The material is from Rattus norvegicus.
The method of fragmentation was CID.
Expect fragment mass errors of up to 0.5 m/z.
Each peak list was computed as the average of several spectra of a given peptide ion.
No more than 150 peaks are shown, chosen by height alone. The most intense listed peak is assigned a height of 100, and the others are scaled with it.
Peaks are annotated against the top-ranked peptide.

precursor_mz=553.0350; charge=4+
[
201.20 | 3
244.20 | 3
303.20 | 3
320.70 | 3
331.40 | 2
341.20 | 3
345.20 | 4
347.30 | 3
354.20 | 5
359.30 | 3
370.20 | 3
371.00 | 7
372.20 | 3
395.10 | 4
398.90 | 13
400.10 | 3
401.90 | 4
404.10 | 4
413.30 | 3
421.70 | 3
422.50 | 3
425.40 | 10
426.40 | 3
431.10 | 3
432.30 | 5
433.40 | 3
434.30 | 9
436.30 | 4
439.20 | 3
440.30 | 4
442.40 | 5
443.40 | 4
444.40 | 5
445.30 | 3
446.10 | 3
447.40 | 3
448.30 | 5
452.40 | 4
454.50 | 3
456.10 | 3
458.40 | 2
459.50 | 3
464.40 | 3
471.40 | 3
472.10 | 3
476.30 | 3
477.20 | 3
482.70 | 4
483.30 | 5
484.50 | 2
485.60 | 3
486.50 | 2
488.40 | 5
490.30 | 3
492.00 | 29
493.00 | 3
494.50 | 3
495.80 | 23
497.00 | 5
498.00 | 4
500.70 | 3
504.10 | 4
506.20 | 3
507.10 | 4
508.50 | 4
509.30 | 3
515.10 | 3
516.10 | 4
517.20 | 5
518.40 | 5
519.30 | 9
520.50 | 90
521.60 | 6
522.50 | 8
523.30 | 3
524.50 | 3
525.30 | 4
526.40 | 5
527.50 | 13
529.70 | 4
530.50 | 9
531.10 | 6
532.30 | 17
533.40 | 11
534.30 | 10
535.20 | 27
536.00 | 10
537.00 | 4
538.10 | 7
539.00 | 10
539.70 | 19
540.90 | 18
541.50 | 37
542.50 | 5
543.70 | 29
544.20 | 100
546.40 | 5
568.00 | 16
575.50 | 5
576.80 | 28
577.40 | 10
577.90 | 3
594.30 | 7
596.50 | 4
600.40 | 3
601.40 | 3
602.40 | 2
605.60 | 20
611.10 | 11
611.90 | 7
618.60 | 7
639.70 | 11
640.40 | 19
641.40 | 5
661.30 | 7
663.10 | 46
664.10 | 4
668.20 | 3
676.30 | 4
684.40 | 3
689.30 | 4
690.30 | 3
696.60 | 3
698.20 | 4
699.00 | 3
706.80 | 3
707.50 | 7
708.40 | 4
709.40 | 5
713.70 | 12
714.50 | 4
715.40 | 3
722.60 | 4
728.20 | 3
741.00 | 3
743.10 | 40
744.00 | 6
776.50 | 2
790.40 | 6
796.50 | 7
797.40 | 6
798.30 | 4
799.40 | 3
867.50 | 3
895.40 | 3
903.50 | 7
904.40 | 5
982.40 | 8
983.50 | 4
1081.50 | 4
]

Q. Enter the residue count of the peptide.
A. Residue count: 21.

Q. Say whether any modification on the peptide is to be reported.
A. Yes, it carries carbamidomethylation on C8.

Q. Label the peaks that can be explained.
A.
* 303.20 = y3 +AGR
* 440.30 = y4 +H
* 541.50 = y5 +T
* 640.40 = y6 +V
* 796.50 = y8 +GV
* 398.90 = y8++
* 520.50 = y10++ +GW
* 663.10 = y13++ +DVA
* 743.10 = y14++ +C(+57.02)
* 495.80 = y14+++
* 576.80 = b11-H2O++
* 492.00 = y9++ or b9-H2O++
* 605.60 = y12++ or b12-H2O++
* 542.50 = y5 13C
* 641.40 = y6 13C

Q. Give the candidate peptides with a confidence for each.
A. EVKPGTLC(+57.02)DVAGWGVVTHAGR
Est. probability: 0.99